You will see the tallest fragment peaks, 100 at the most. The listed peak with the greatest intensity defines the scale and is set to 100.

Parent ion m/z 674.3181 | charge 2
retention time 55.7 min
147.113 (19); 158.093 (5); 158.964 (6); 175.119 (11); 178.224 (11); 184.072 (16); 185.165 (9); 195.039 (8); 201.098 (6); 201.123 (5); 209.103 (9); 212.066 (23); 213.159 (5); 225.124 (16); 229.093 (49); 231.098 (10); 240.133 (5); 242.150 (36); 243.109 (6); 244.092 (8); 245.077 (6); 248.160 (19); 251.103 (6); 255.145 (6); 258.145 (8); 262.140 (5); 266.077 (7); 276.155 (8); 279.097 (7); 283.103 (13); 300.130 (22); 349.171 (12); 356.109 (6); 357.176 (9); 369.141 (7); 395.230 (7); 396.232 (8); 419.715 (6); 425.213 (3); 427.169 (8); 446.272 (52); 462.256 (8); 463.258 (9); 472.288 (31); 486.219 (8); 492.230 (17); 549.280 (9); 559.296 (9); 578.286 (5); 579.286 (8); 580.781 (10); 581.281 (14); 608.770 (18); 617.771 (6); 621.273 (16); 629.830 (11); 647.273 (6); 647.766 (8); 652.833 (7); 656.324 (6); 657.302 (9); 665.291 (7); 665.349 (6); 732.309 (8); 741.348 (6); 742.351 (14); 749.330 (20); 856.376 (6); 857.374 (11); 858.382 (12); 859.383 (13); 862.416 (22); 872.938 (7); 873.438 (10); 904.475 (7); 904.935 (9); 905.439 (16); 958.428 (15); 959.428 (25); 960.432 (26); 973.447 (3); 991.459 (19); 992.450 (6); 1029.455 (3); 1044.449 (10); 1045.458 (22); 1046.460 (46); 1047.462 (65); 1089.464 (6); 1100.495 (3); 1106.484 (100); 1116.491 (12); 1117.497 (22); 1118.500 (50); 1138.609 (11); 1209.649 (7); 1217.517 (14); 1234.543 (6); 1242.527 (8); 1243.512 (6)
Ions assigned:
* 147.11 = y1
* 276.16 = y2
* 492.23 = y4
* 621.27 = y5
* 749.33 = y6
* 862.42 = y7
* 991.46 = y8
* 1106.48 = y9
* 1234.54 = y10
* 617.77 = y10 2+
* 242.15 = b2
* 357.18 = b3
* 486.22 = b4
* 258.15 = y2-H2O
* 732.31 = y6-NH3
* 973.45 = y8-H2O
* 1089.46 = y9-NH3
* 1217.52 = y10-NH3
* 608.77 = y10-H2O 2+
* 225.12 = b2-NH3
Proposed peptide: LQDELQESEEK - very strong
Precursor mass error: +1.1 ppm
Share of listed intensity explained: 26%
Protein: Kinesin-like protein KIF20B (Kif20b, Q80WE4)
Protein positions: 1398-1408
Taxon: Mus musculus
Observed mass: 1346.622 Da

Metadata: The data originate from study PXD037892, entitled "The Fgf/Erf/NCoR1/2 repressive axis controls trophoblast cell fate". Derived from Mus musculus. Conditions of this sample: strain: TSGFP trophoblast stem cell line; material: trophoblast stem cells; genotype: Tbl1x-3xFlag overexpression; treatment: PD0325901; dose: 3 µM; extract: anti-FLAG co-immunoprecipitation of nuclear extract, on-bead digest; method: Orbitrap Fusion Lumos. The digestion used trypsin. Fragmentation technique: HCD.